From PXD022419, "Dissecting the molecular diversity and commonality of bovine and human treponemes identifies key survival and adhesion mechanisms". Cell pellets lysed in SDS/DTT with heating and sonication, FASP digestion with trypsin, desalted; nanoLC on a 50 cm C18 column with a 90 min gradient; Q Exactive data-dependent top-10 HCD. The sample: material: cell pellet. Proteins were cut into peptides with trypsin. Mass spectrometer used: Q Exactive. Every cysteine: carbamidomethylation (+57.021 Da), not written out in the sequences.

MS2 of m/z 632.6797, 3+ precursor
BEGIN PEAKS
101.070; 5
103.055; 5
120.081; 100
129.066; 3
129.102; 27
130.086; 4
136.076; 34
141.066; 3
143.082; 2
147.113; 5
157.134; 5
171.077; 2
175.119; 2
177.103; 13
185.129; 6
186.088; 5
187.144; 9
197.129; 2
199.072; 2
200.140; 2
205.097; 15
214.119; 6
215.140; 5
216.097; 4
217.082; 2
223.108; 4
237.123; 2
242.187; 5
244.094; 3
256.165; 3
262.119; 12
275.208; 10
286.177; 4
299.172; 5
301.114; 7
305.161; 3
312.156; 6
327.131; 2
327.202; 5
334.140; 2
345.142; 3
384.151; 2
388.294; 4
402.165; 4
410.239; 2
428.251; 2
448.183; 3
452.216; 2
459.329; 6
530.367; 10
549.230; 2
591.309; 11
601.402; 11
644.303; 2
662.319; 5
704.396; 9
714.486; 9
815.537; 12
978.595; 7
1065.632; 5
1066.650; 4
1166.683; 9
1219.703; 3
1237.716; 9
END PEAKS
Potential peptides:
* IANIKEFYNVISQQTK: 0.90
Modified residues: none
Theoretical neutral mass: 1895.0153 Da
Precursor mass error: +1.1 ppm
Bonds covered: 5 of 15
Protein: Do family serine endopeptidase (FUT82_02860, A0A0B7GXS8)
Residues: 464-479
Residues the ladder does not order: I1-A2, I4-V10, S12-T15
Assigned peaks:
101.070: immonium Q
120.081: immonium F
129.102: y1-H2O
130.086: y1-NH3
136.076: immonium Y
147.113: y1
157.134: a2
185.129: b2
299.172: b3
327.202: internal NVI
428.251: internal VISQ
591.309: y5
704.396: y6